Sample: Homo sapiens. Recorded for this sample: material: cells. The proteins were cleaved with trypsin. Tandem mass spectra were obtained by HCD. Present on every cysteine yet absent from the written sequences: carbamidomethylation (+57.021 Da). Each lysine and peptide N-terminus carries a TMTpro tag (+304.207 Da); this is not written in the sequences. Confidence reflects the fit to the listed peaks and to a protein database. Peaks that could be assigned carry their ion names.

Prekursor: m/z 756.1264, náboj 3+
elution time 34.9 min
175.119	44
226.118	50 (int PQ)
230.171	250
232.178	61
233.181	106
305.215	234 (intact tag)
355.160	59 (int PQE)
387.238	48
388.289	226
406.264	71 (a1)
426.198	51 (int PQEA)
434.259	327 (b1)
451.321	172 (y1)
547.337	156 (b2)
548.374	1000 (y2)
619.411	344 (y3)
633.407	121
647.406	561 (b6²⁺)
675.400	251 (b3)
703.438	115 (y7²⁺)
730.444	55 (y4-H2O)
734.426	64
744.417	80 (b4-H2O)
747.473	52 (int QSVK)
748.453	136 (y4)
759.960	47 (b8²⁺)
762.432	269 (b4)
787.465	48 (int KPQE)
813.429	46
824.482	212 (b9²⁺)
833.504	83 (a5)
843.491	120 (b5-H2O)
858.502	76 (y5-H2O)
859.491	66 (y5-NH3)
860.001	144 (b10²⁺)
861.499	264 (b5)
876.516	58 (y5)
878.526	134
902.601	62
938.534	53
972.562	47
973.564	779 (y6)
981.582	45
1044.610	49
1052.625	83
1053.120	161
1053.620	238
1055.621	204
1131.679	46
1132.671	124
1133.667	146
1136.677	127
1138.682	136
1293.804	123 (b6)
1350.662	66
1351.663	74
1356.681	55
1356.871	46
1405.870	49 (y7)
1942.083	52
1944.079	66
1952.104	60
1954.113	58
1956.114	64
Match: ELQSVKPQEAPK
Assignment confidence: almost certain, 99%
Modified residues: only the fixed ones
Elemental formula: C83[13C]21H175N19[15N]6O29
Monoisotopic mass: 2265.3514 Da
Mass error: +2.6 ppm
Share of listed intensity explained: 66%
Backbone bonds with an ion: 11 of 11
Protein match: G-patch domain and KOW motifs-containing protein (GPKOW, Q92917)
Residues: 56-67